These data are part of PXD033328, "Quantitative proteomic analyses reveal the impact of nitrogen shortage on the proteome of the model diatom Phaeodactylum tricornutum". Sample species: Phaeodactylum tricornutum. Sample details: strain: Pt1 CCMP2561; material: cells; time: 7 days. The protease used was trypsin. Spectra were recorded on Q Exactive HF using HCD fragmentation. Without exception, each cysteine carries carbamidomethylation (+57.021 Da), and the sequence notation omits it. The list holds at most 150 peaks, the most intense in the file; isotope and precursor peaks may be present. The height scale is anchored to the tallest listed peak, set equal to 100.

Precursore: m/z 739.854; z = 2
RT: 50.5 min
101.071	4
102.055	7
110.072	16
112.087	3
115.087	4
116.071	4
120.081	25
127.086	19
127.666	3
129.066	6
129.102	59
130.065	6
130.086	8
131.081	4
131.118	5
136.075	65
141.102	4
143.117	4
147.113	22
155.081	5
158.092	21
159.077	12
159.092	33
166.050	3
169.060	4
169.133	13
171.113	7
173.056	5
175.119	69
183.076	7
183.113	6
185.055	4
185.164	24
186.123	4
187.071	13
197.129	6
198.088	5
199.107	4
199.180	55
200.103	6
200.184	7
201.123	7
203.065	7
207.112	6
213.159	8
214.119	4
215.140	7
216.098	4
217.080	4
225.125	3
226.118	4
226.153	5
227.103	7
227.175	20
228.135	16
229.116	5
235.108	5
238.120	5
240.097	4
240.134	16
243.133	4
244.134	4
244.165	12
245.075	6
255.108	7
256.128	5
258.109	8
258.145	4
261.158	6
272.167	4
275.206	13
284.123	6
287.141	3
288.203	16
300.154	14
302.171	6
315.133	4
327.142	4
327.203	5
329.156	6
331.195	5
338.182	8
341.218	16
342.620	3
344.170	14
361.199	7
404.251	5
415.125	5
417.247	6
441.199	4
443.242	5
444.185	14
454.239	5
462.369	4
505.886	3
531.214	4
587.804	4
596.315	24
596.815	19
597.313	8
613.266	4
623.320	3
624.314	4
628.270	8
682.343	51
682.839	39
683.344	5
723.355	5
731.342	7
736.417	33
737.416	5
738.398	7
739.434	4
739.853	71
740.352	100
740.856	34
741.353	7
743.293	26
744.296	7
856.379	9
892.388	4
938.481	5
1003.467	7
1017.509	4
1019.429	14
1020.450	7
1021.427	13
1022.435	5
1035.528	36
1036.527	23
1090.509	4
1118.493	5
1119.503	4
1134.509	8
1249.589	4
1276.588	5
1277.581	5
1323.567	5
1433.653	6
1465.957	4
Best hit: DGDRPSDIYVWR
Est. probability: 99%
PTMs: none
Cleavages seen: 11 of 11
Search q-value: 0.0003
From protein: Plastid lipid-associated protein/fibrillin conserved domain-containing protein (PTTT1_LOCUS7408, A0A8J9RZW3)
Position in protein: 282-293
Matched peaks: 112.09 -> Imm-R-NH3; 136.08 -> Imm-Y; 158.09 -> y1-NH3; 159.09 -> Imm-W; 173.06 -> b2; 175.12 -> y1; 329.16 -> int GDR; 344.17 -> y2-NH3; 361.20 -> y2; 443.24 -> y3-NH3; 444.19 -> b4; 587.80 -> y9-NH3++; 596.32 -> y9++; 596.82 -> y9++ iso1; 597.31 -> y9++ iso2; 628.27 -> b6; 682.34 -> y11++; 682.84 -> y11++ iso1; 683.34 -> y11++ iso2; 731.34 -> precursor-NH3++; 736.42 -> y5; 737.42 -> y5 iso1; 739.85 -> precursor++; 740.35 -> precursor++ iso1; 740.86 -> precursor++ iso2; 741.35 -> precursor++ iso3; 743.29 -> b7; 744.30 -> b7 iso1; 856.38 -> b8; 938.48 -> y7; 1017.51 -> y8-H2O; 1019.43 -> b9; 1035.53 -> y8; 1036.53 -> y8 iso1